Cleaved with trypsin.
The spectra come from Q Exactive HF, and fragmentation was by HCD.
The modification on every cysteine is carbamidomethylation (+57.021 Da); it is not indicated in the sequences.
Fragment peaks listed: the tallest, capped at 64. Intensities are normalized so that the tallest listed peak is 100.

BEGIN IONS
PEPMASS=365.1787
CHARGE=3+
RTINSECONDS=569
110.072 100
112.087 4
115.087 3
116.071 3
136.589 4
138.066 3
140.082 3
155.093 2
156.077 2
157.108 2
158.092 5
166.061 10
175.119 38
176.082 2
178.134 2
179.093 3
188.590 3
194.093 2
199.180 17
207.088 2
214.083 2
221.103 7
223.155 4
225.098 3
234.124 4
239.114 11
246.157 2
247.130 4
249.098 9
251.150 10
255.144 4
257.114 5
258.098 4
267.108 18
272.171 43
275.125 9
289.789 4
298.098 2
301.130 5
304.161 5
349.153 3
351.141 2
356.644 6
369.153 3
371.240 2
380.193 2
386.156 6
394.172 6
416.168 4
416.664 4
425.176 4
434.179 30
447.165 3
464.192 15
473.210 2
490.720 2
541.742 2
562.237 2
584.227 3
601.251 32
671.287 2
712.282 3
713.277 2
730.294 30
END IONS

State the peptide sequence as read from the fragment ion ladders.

Neutral precursor mass: 1092.514 Da, from m/z 365.1787 at charge 3+.

y series (read from the C-terminus; start 19.018, water plus a proton):
y1 175.119: +156.101 = R
y2 304.161: +129.042 = E
y3 464.192: +160.031 = C(+57.02)
y4 601.251: +137.059 = H
y5 730.294: +129.043 = E
What is left from the last y ion to MH+: 363.23 = a gap (residues unknown)

From these steps alone: <gap 363.23>EHCER.

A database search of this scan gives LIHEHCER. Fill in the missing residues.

LIH weighs 363.227, for the gap of 363.23.
Whole peptide: calculated 1092.513 Da, measured 1092.514.

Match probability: 99%
Fragment assignments:
  110.072 imm H
  112.087 imm R-NH3
  157.108 y1-H2O
  158.092 y1-NH3
  175.119 y1
  199.180 a2
  223.155 IH-CO internal
  239.114 HE-CO internal
  249.098 HE-H2O internal
  251.150 IH internal
  267.108 HE internal
  289.789 y6 3+
  298.098 HC internal
  301.130 y4 2+
  304.161 y2
  356.644 y5-H2O 2+
  380.193 IHE internal
  425.176 y6-H2O 2+
  434.179 y6 2+
  447.165 y3-NH3
  464.192 y3
  490.720 y7 2+
  584.227 y4-NH3
  601.251 y4
  712.282 y5-H2O
  730.294 y5